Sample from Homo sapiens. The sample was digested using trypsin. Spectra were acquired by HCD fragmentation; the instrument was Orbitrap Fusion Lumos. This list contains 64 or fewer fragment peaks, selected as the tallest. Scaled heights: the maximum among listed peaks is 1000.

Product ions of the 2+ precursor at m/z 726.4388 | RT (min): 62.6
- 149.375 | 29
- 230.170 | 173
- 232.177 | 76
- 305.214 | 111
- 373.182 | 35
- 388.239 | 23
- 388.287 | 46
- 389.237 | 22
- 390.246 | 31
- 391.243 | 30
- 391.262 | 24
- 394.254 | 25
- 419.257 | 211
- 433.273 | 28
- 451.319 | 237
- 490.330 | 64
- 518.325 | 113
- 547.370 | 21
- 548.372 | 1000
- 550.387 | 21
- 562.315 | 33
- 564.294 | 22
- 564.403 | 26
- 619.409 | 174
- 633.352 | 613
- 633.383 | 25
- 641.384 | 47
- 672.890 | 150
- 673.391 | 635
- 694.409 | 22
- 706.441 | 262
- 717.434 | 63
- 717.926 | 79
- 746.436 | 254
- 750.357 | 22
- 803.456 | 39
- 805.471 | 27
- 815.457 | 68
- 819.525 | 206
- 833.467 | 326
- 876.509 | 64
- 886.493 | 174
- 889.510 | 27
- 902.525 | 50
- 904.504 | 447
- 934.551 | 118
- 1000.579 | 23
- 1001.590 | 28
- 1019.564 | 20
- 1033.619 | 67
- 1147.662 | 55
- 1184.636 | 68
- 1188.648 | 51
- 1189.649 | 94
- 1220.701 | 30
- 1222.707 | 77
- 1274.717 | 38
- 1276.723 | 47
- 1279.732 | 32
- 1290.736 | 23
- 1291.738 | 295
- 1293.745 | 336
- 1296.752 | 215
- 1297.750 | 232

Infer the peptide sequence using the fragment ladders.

Precursor m/z 726.4388, charge 2+, neutral mass 1450.863 Da.

y ladder (C-terminus first), start = water + proton (19.018):
y1 451.319: +432.301 = K(+304.21)
y2 548.372: +97.053 = P
y3 619.409: +71.037 = A
y4 706.441: +87.032 = S
y5 819.525: +113.084 = L/I
y6 934.551: +115.026 = D
y7 1033.619: +99.068 = V
What remains between the final y ion and the whole peptide (MH+)? 418.25 = N with the terminal +304.21

b series, read from the N-terminus, starting from a proton (1.007):
b1 419.257: +418.250 = N with the terminal +304.21
b2 518.325: +99.068 = V
b3 633.352: +115.027 = D
b4 746.436: +113.084 = L/I
b5 833.467: +87.031 = S
b6 904.504: +71.037 = A
Last b ion to MH+ minus water: 529.36 = a gap that could be K(+304.21) + P

Assigned peptide [+304.2071]-NVDISAPK[+304.2071], theoretical mass 1450.864 Da. Note that the steps do not separate L from I.

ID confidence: 99%
Ion assignments: 451.319 (y1), 548.372 (y2), 619.409 (y3), 706.441 (y4), 819.525 (y5), 934.551 (y6), 1033.619 (y7), 419.257 (b1), 518.325 (b2), 633.352 (b3), 746.436 (b4), 833.467 (b5), 904.504 (b6), 815.457 (b5-H2O), 886.493 (b6-H2O), 391.262 (a1), 490.330 (a2), 805.471 (a5), 876.509 (a6), 717.434 (precursor-H2O(2+)), 717.926 (precursor-NH3(2+)), 305.214 (cleaved tag)